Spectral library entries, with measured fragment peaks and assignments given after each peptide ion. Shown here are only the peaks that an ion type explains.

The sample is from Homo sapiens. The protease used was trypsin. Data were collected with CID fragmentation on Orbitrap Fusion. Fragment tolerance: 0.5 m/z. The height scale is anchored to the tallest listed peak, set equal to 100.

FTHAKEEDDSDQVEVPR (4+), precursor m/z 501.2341
175.17	9	y1
272.19	38	y2
371.38	45	y3
372.44	12	y3 13C
457.17	9	b4
482.35	25	y4-H2O
599.40	48	y5
638.05	56	b11^2
702.33	100	b12^2
752.19	20	b13^2
Est. probability: 99%